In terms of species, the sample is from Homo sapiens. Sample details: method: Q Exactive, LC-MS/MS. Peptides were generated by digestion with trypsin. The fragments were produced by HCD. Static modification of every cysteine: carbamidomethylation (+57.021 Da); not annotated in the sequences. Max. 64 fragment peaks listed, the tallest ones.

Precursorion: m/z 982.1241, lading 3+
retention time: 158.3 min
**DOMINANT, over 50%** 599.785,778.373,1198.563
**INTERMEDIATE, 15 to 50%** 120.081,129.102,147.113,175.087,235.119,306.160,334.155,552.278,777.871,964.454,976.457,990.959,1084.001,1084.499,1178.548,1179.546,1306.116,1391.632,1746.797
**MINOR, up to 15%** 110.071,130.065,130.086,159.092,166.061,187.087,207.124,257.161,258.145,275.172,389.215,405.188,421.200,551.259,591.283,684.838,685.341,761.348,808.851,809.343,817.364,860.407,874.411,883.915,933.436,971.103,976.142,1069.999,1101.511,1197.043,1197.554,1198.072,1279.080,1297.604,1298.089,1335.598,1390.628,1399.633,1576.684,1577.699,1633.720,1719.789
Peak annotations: 778.373 y6, 599.785 y9²⁺, 1198.563 y9, 235.119 int(PH), 964.454 y7, 334.155 b2, 306.160 a2, 1746.797 b16, 1084.499 b19²⁺ isotope, 1179.546 b10 isotope, 120.081 Imm-F, 1178.548 b10, 976.457 p-NH3³⁺, 129.102 y1-H2O, 990.959 b18²⁺, 552.278 y4, 147.113 y1, 1391.632 b12 isotope, 1084.001 b19²⁺, 777.871 y13²⁺, 1306.116 y23²⁺, 1390.628 b12, 258.145 y2-NH3, 207.124 int(PH-CO), 159.092 Imm-W, 1197.554 b21²⁺ isotope, 817.364 b15²⁺, 130.086 y1-NH3, 421.200 int(PHW), 551.259 y8²⁺, 389.215 y3, 1101.511 y8, 275.172 y2, 761.348 y6-NH3, 1335.598 b23²⁺, 685.341 y11²⁺ isotope, 883.915 y15²⁺, 1577.699 b14 isotope, 684.838 y11²⁺, 110.071 Imm-H, 1399.633 b24²⁺, 257.161 y2-H2O, 808.851 b15-NH3²⁺, 1297.604 y23-NH3²⁺, 1197.043 b21²⁺, 405.188 b3, 1576.684 b14, 1633.720 b15
Leading candidate: FWANFARNGNPN(+0.98)GEGLPHWPEYNQK, 0.98
Calculated monoisotopic mass: 2943.3477 Da
Precursor mass error: +0.9 ppm
Intensity explained: 87%
Cleavages seen: 14 of 24
Observed mass: 2943.350 Da
Order taken from the database: F1-W2, N4-N10, P11-N12, G13-E14, P20-E21